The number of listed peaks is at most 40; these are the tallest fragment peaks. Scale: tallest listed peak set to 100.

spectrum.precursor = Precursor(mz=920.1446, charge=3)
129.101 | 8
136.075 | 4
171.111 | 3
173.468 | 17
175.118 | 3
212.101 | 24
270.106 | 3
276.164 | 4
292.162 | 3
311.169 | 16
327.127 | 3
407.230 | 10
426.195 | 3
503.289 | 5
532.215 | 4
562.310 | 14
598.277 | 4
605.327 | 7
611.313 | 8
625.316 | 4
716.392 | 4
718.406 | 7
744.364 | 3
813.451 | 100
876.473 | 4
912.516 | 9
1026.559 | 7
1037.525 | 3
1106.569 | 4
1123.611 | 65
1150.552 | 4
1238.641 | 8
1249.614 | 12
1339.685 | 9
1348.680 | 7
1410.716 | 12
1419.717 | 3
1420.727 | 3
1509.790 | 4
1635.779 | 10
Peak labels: 175.12 = y1 +R, 276.16 = y2 +T, 503.29 = y4 +QV, 716.39 = y6 +NV, 813.45 = y7 +P, 407.23 = y7(2+), 912.52 = y8 +V, 1026.56 = y9 +N, 1123.61 = y10 +P, 562.31 = y10(2+), 1238.64 = y11 +D, 1339.69 = y12 +T, 1410.72 = y13 +A, 1509.79 = y14 +V, 292.16 = b2 +YK, 605.33 = b5 +EAL, 718.41 = b6 +L, 876.47 = b8 +GT, 1150.55 = b10 +C(cam)N, 1249.61 = b11 +V, 625.32 = b11(2+), 1348.68 = b12 +V, 1419.72 = b13 +A, 1635.78 = b15 +TD, 611.31 = y11-NH3(2+), 171.11 = internal LG, 212.10 = internal PN, 311.17 = internal PNV, 327.13 = internal DPN, 426.20 = internal DPNV, 136.08 = Y immonium, 1420.73 = b13 M+1
Match: YKEALLGTC(cam)NVVATDPNVPNVQVTR - confident
Molecular formula: C119H196N34O39S | Intensity explained: 89% | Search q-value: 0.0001 | From protein: Rho GDP-dissociation inhibitor 1 (ROHU_012273, A0A498LI33) | Residues: 69-93 | Protein's organism: Labeo rohita | Precursor neutral mass: 2757.412 Da | Order taken from the database: Y1-K2, E3-L5, G7-T8, C9-N10, N20-V21, Q22-V23

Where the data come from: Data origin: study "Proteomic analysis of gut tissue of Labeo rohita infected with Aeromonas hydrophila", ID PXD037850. The sample was sourced from Labeo rohita. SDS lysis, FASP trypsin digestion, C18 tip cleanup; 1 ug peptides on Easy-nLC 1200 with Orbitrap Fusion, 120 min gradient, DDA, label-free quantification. Sample conditions: material: intestine tissue; treatment: vehicle (PBS injection); time: 48 hours post infection. Peptides were produced with trypsin as the protease. Instrument: Orbitrap Fusion; fragmentation: HCD.